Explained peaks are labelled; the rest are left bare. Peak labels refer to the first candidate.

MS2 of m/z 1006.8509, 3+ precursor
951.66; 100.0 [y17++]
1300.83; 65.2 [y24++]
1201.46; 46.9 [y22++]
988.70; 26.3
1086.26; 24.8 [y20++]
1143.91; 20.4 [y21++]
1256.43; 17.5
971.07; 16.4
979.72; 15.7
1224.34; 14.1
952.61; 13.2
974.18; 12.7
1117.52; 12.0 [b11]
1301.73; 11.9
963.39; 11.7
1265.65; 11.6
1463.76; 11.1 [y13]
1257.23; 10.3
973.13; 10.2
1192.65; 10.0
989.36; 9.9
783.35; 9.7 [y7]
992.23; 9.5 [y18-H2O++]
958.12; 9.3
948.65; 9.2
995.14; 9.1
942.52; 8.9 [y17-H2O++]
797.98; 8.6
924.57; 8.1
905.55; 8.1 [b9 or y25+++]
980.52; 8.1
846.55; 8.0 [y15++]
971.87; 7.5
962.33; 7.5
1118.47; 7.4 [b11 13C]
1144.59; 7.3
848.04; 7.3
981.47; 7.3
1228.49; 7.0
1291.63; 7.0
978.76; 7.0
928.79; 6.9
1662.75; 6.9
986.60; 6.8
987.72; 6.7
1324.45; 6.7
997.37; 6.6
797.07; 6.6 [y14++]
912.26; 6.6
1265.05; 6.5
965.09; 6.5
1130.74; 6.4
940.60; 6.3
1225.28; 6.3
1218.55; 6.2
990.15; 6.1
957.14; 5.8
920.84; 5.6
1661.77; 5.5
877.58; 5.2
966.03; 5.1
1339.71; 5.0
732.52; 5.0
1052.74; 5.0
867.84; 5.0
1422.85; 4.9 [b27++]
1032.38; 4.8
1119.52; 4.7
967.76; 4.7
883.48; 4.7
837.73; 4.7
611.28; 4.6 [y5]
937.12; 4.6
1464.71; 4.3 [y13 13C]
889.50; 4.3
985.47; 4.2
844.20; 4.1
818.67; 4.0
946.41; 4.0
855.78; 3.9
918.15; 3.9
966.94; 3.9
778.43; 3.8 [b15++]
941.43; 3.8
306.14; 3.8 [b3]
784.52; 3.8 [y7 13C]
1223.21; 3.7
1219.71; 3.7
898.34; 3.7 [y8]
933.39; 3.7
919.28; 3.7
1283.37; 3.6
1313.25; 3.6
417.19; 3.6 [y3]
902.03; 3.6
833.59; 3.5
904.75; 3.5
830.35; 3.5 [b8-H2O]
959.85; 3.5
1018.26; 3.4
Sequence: YAAIAQDN[Deamidated]GLVPIVEPEILLDGDHGIER - 98%
PTMs: deamidation on N8
Chemical formula: C134H212N34O45
Monoisotopic mass: 3017.5346 Da
Explained intensity: 41%
Order not shown by the fragments: Y1-A3, A5-Q6, G9-V11, P12-I13, P16-L20, G22-D23, H24-G25, I26-E27

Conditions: Proteolytic enzyme: trypsin. Peptide fragmentation: CID. Expect fragment mass errors of up to 0.5 m/z.